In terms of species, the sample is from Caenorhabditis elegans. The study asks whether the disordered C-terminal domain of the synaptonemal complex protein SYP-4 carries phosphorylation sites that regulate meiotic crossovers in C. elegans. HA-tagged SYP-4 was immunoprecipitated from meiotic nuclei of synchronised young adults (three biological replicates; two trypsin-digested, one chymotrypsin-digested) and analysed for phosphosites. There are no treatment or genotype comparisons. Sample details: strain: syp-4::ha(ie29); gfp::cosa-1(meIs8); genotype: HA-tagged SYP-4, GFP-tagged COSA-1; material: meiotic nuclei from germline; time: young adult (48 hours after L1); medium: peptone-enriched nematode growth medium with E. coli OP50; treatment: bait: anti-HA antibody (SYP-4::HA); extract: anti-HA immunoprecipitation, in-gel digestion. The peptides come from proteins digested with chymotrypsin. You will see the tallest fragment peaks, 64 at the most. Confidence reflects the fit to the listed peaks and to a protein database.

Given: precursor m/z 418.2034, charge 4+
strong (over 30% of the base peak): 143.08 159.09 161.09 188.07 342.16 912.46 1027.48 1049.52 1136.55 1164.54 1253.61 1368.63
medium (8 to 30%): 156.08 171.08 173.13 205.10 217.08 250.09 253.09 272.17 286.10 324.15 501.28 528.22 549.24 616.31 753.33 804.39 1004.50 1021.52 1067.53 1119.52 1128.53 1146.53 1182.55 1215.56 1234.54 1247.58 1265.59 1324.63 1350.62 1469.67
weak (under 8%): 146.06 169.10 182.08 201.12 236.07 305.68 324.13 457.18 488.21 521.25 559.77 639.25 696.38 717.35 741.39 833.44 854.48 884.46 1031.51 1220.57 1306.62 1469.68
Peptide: ISTDSERKPQADHW (0.99)
Modified residues: none
Precursor mass error: -0.7 ppm
Matched intensity: 29%
Bonds covered: 8 of 13
Order not shown by the fragments: I1-S2, S5-K8, P9-Q10
Assignments:
| m/z | ion |
|---|---|
| 159.09 | imm W |
| 173.13 | a2 |
| 201.12 | b2 |
| 205.10 | y1 |
| 324.13 | int(ADH) |
| 324.15 | y2-18 |
| 342.16 | y2 |
| 457.18 | y3 |
| 488.21 | int(DSER) |
| 501.28 | int(SERK) |
| 528.22 | y4 |
| 549.24 | int(PQADH) |
| 639.25 | y5-17 |
| 753.33 | y6 |
| 1253.61 | y10 |
| 1350.62 | y11-18 |
| 1368.63 | y11 |
| 1469.68 | y12 |